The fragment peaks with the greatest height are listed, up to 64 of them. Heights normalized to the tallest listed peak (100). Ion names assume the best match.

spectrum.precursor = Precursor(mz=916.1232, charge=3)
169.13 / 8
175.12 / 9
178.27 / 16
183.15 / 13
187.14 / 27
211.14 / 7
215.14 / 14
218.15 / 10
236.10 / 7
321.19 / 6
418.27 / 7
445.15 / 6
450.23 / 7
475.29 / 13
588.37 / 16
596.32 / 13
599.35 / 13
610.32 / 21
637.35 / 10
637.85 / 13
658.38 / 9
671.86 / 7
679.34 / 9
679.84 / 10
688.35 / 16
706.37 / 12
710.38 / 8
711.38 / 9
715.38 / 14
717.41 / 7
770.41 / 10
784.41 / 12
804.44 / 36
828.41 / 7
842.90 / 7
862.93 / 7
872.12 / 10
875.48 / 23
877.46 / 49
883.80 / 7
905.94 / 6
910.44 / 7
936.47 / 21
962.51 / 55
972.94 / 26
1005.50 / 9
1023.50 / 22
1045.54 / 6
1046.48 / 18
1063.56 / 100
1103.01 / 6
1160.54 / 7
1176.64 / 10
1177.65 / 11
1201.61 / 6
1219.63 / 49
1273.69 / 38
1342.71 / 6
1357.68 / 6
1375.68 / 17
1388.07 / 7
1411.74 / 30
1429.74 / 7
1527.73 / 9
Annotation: PI-CO internal (183.15) | IT-CO internal (187.14) | PI internal (211.14) | IT internal (215.14) | y2 (218.15) | y4 (418.27) | y5 (475.29) | y6 (588.37) | b11^2+ (610.32) | y13^2+ (637.35) | y13^2+ iso1 (637.85) | b6 (658.38) | y14-H3PO4^2+ (671.86) | b13-H3PO4^2+ (688.35) | y15-H3PO4^2+ (715.38) | y7 (717.41) | y8 (804.44) | y9 (875.48) | y18^2+ (905.94) | precursor-NH3^3+ (910.44) | b8 (936.47) | y10 (962.51) | b9-H2O (1005.50) | b9 (1023.50) | y11-H2O (1045.54) | y11 (1063.56) | y12 (1176.64) | y12 iso1 (1177.65) | b11-H2O (1201.61) | b11 (1219.63) | y13 (1273.69) | y14-H3PO4 (1342.71) | b13-H3PO4 (1375.68) | y15-H3PO4 (1429.74) | y15 (1527.73)
First choice: KSSLNKYDSPVSS(ph)PITSASELGSIAK
Estimated probability: 95%
Error: +0.1 ppm; Precursor neutral mass: 2745.348 Da; Order not shown by the fragments: K1-K6, Y7-D8, P10-V11, S12-S13, S23-I24, A25-K26

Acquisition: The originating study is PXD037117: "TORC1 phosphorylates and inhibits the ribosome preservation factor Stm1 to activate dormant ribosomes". Organisms in this study: Saccharomyces cerevisiae and Homo sapiens. Sample conditions: extract: phosphopeptides (Fe(III)-IMAC enrichment). Acquisition was done on Orbitrap Fusion Lumos.